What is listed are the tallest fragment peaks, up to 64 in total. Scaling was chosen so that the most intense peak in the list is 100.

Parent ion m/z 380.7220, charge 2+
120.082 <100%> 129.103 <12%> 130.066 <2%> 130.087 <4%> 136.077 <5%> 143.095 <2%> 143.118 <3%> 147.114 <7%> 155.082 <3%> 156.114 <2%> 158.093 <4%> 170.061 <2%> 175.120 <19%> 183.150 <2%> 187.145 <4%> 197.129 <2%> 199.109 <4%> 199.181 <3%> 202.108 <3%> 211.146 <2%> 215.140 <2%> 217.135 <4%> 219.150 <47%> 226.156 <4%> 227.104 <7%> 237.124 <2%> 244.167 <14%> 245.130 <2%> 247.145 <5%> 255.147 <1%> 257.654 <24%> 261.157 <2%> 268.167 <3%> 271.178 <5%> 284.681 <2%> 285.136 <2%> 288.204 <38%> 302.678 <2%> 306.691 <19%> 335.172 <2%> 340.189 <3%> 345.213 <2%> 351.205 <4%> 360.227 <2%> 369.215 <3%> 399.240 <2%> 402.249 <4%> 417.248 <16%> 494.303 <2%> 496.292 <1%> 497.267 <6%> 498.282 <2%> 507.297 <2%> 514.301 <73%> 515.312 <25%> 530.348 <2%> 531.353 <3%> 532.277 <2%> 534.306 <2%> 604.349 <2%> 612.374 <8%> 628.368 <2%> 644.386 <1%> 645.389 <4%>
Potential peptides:
1. GVPFVGGK - 70%
Neutral mass: 759.429 Da
Assignments:
120.082	imm. F
129.103	a2
130.087	y1-17
147.114	y1
226.156	a3
261.157	y3
302.678	y6(2+)
360.227	y4
507.297	y5
604.349	y6

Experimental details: Biological source: Arabidopsis thaliana. Protein digestion was performed with trypsin. MS/MS acquired on Q Exactive.